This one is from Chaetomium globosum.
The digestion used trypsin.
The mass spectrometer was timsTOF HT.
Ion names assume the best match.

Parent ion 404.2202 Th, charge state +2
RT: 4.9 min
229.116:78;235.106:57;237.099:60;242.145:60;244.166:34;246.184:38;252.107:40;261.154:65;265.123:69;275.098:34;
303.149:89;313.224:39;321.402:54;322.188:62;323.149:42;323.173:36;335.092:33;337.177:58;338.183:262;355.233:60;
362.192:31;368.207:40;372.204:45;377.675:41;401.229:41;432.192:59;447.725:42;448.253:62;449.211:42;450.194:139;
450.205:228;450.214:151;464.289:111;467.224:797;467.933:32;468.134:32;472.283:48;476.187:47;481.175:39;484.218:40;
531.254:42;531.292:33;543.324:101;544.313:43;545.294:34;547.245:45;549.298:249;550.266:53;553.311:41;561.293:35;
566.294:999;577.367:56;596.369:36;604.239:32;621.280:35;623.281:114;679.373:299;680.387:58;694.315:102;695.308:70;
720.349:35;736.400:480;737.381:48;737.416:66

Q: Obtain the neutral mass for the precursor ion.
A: The m/z less the proton mass (1.00728), all multiplied by 2, is 806.426 Da.

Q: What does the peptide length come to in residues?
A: Residue count: 7.

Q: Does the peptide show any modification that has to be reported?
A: Negative.

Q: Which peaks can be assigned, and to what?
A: 338.183 is y2 | 467.224 is y3 | 566.294 is y4 | 679.373 is y5 | 736.400 is y6 | 449.211 is y3-H2O | 450.194 is y3-NH3 | 229.116 is int. VE

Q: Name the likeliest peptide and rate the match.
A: AGLVEYR, probability 0.98

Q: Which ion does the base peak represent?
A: m/z 566.294 corresponds to y4, i.e. the last 4 residues (VEYR), charge 1+.

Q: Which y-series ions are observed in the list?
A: y2, y3, y4, y5 and y6.